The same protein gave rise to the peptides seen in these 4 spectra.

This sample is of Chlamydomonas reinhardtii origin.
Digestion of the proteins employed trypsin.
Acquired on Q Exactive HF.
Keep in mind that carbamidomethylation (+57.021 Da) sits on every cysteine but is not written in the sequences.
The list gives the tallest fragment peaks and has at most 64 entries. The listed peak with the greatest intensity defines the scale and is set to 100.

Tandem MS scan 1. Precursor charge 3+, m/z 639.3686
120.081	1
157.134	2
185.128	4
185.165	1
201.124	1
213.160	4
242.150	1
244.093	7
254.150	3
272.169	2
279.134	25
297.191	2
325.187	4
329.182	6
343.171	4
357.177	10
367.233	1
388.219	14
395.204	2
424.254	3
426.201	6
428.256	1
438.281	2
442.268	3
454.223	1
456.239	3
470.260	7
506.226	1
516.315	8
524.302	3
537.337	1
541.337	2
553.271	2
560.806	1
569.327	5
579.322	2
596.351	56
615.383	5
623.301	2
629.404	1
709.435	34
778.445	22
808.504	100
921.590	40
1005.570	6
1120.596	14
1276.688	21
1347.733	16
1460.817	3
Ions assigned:
- y4, 388.219
- y5, 516.315
- y6, 615.383
- y7, 778.445
- y9, 1005.570
- y10, 1120.596
- y10^2, 560.806
- y12, 1276.688
- y13, 1347.733
- y14, 1460.817
- b2, 185.128
- b4-18, 325.187
- a2, 157.134
- internal LAG, 242.150
- internal DNIY, 506.226
First choice: LAASILAGVDNIYVKPGSK
Chance of being right: 99%
Also possible: n/a
Probably mixed in: GADLIVIPAGVPR [z=2] - b3 244.093, b4 357.177, b5 470.260, b6 569.327, y6 596.351, y7 709.435, y8 808.504, y9 921.590

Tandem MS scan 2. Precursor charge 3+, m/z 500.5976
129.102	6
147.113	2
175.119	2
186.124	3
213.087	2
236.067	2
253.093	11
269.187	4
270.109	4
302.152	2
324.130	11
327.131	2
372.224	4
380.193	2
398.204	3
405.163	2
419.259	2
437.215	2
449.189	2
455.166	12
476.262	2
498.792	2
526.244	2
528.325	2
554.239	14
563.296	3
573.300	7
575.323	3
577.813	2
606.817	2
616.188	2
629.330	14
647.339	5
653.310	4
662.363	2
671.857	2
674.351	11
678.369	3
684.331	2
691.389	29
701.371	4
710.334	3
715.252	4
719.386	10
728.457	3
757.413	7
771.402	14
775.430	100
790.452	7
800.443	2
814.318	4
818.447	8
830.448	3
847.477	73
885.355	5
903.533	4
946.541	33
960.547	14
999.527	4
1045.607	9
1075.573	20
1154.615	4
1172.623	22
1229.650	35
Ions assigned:
- y1, 147.113
- y4, 372.224
- y5, 528.325
- y6, 691.389
- y7, 790.452
- y8, 847.477
- y9, 946.541
- y10, 1045.607
- b2, 253.093
- b3, 324.130
- b4, 455.166
- b5, 554.239
- b6, 653.310
- b7, 710.334
- y1-18, 129.102
- y2-18, 186.124
- y8-17, 830.448
- a5, 526.244
- internal AMV, 302.152
- internal GVYR, 476.262
First choice: DHAMVVGVYRPAGK
Chance of being right: 99%
Also possible: n/a

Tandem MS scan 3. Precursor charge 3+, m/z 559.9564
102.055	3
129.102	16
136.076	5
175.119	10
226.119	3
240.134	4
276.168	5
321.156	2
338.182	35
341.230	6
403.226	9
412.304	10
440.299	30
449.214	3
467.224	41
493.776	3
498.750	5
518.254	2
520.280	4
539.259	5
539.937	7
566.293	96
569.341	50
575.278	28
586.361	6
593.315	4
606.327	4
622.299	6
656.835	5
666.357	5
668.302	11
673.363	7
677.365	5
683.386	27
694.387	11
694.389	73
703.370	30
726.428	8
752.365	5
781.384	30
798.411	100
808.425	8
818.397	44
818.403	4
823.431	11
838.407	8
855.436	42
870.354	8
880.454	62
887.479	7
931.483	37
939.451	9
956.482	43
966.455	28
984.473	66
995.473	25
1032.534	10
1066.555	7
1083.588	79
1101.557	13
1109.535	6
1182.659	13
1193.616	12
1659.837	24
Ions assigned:
- y1, 175.119
- y2, 338.182
- y3, 467.224
- y4, 566.293
- y5, 694.389
- y6, 823.431
- y7, 880.454
- y8, 995.473
- y9, 1109.535
- b3, 341.230
- b4, 440.299
- b5, 569.341
- b6, 683.386
- b7, 798.411
- b8, 855.436
- b9, 984.473
- b11^2, 606.327
- y2-17, 321.156
- y3-18, 449.214
- y5-17, 677.365
- b5-18^2, 276.168
- b6-17, 666.357
- b7-17, 781.384
- b8-17, 838.407
- a4, 412.304
- a9, 956.482
- internal KVEY, 520.280
- imm(E), 102.055
- imm(Y), 136.076
First choice: RIAVENDGEKVEYR
Chance of being right: 99%
Also possible: n/a

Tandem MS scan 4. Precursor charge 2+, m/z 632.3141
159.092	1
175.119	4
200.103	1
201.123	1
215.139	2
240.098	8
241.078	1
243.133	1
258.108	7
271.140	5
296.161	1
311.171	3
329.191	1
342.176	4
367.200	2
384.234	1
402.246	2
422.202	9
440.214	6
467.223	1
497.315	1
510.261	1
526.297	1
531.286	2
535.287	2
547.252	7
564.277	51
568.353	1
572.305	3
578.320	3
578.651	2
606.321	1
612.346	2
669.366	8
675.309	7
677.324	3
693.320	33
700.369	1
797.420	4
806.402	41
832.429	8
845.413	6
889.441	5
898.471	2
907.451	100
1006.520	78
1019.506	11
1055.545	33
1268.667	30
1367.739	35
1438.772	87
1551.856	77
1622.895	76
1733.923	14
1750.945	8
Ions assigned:
- y1, 175.119
- y3, 467.223
- y4, 564.277
- y5, 693.320
- y6, 806.402
- y7, 907.451
- y8, 1006.520
- b2, 258.108
- y4-17, 547.252
- y5-18, 675.309
- y7-18, 889.441
- b2-18, 240.098
- b4-18, 440.214
- internal VT, 201.123
- internal TL, 215.139
- internal LE, 243.133
First choice: EQVTLEPYER
Chance of being right: 99%
Also possible: n/a
Probably mixed in: AAQALAVGRPLQGEEAGVR [z=3] - b3 271.140, b4 342.176, y4 402.246, b6 526.297, y5 531.286, y8 845.413, y10 1055.545, y12 1268.667, y13 1367.739, y14 1438.772, y15 1551.856, y16 1622.895, y17 1750.945

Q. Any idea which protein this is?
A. rRNA 2'-O-methyltransferase fibrillarin (CHLRE_02g077300v5, A8IA86).

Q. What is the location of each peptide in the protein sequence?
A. RIAVENDGEKVEYR (116-129), LAASILAGVDNIYVKPGSK (138-156), EQVTLEPYER (289-298), DHAMVVGVYRPAGK (299-312).

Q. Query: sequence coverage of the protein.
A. covered=57; length=315 residues; coverage=18%